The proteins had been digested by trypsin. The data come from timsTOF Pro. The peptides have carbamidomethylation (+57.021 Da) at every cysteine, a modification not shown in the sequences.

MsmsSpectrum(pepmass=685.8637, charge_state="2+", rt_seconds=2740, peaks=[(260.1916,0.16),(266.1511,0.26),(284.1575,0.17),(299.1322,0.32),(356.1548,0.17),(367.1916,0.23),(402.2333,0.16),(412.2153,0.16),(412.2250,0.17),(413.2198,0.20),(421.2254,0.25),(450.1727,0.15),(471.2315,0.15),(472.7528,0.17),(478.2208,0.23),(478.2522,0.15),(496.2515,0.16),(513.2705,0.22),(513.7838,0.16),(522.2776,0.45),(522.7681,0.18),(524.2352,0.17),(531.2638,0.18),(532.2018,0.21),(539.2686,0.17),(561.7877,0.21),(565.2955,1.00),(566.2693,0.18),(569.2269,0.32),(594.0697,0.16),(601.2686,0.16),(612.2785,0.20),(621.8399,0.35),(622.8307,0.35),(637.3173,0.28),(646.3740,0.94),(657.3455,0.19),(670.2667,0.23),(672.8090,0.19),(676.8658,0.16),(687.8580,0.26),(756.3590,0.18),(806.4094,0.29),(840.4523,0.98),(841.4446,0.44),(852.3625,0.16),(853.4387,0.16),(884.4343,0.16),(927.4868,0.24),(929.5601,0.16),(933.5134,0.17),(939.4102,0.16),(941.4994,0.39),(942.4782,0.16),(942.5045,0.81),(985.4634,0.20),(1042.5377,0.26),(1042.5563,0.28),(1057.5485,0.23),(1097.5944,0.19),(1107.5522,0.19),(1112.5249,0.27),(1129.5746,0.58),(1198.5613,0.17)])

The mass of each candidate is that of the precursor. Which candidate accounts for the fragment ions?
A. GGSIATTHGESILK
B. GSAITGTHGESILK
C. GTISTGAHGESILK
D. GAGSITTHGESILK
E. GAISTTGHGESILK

E

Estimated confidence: firm, 99%
Marked peaks: [(260.19, "y2+"), (412.22, "b5-H2O+"), (513.27, "b6-H2O+"), (565.30, "y11++"), (621.84, "y12++"), (646.37, "y6+"), (657.35, "y13++"), (676.87, "precursor-H2O++"), (840.45, "y8+"), (941.50, "y9+"), (1042.56, "y10+"), (1129.57, "y11+")]